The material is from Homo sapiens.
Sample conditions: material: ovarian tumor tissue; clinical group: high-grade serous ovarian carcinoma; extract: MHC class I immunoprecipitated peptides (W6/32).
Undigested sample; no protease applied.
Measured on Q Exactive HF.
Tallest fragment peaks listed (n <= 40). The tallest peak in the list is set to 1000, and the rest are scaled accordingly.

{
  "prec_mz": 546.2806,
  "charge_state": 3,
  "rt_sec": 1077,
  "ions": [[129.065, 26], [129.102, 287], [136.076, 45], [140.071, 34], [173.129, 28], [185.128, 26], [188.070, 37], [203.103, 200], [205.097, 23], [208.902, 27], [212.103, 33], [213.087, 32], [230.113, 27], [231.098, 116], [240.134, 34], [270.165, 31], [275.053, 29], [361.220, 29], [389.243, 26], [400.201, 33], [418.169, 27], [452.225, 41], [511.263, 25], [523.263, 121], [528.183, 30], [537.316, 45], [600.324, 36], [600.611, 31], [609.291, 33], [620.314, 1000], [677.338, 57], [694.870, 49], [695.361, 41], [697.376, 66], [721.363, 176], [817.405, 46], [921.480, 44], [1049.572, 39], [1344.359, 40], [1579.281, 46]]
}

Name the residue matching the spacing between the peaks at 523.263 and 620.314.
Gap of 97.051 observed, consistent with residue mass 97.053 for proline (P).

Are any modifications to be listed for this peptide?
No reportable modification.

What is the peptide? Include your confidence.
#1 TEQTQKTVTPAYNR [99%]

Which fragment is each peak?
imm. Y	136.076
a2	203.103
int(QT-H2O)	212.103
b2-H2O	213.087
int(QT)	230.113
b2	231.098
b7-H2O++	400.201
y3	452.225
y4	523.263
y5	620.314
y12-H2O++	694.870
y12-NH3++	695.361
y6	721.363
b7	817.405
y8	921.480
y9	1049.572

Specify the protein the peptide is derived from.
Tight junction protein 1 (TJP1, Q07157), residues 1513 to 1526.